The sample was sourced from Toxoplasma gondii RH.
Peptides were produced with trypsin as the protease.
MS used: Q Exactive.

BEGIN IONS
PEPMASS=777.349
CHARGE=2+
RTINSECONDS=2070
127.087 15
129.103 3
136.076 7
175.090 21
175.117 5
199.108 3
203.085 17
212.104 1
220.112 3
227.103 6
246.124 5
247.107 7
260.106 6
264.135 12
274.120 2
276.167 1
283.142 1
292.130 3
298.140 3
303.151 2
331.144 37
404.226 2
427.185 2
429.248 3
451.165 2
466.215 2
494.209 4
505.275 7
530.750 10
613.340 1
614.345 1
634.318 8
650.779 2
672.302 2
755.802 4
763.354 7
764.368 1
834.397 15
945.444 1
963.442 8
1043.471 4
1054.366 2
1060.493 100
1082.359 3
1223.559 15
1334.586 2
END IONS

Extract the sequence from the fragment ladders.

With a charge of 2+, the precursor at m/z 777.349 amounts to 1552.683 Da as a neutral molecule.

y ladder, starting at 19.018 for water plus a proton, read from the C-terminus:
y1 175.117: +156.099 = R
y2 276.167: +101.050 = T
y3 404.226: +128.059 = Q
y4 505.275: +101.049 = T
y5 634.318: +129.043 = E
y6 763.354: +129.036 = E
y7 834.397: +71.043 = A
y8 963.442: +129.045 = E
y9 1060.493: +97.051 = P
y10 1223.559: +163.066 = Y
Gap from the last y ion to MH+: 330.13 = residues left unassigned

b series (read from the N-terminus; start 1.007, a proton):
b2 203.085: +202.078 = a mass that would fit A + M, or D + S, or T + T
b3 331.144: +128.059 = Q
b4 494.209: +163.065 = Y

Together the steps give <gap 202.078>QYPEAEETQTR, with each open stretch written as its mass.

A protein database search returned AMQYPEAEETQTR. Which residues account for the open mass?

202.078 = AM (calculated 202.078)
Peptide mass: 1552.683 Da (calculated).

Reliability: 0.99
Peak identities: y9 at 1060.493, b3 at 331.144, a2 at 175.090, b2 at 203.085, y7 at 834.397, y10 at 1223.559, int QY-CO at 264.135, y9(2+) at 530.750, y5 at 634.318, y8 at 963.442, y4 at 505.275, immonium Y at 136.076, y6 at 763.354, int MQ at 260.106, int PE at 227.103, y1 at 175.117, y9-NH3 at 1043.471, b4 at 494.209, int QY at 292.130, int PE-CO at 199.108, int PEA at 298.140, a4 at 466.215, a3 at 303.151, y11-NH3 at 1334.586, y3 at 404.226, int PEAE at 427.185, y2 at 276.167